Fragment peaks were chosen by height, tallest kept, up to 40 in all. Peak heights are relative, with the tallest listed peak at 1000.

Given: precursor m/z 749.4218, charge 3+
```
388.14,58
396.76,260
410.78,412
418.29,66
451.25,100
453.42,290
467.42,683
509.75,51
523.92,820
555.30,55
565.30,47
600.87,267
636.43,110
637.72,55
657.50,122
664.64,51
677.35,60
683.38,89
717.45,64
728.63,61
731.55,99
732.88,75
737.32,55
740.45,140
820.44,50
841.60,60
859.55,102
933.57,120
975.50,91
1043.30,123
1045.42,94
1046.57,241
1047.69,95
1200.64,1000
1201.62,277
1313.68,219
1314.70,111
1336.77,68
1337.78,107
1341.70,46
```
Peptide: (tmtpro)-IHQHILPQGQGMLSGIGR (confidence 0.99)
Chemical formula: C92[13C]7H165N29[15N]2O26S; Precursor error: -0.1 ppm; Matched intensity: 70%; Organism: Homo sapiens
What each peak is: b4²⁺ 410.78, b1 418.29, b5²⁺ 467.42, b6²⁺ 523.92, b2 555.30, y12²⁺ 600.87, b8²⁺ 636.43, y13²⁺ 657.50, b3 683.38, b4 820.44, b5 933.57, y10 975.50, b6 1046.57, b6 M+1 1047.69, y12 1200.64, y12 M+1 1201.62, y13 1313.68, y13 M+1 1314.70

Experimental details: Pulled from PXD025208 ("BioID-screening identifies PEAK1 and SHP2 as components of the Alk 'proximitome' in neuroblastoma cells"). Taxonomy: Homo sapiens. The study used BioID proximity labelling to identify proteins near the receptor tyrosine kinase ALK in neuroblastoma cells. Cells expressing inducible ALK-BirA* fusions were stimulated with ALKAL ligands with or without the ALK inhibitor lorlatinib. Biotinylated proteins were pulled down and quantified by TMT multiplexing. Recorded for this sample: strain: neuroblastoma cell line expressing inducible ALK-BirA*; material: cells; extract: streptavidin pull-down of biotinylated proteins. The protease here was trypsin. For these measurements the instrument was Orbitrap Fusion Lumos and fragmentation was done by CID. MS2 resolution: low (0.5 m/z tolerance).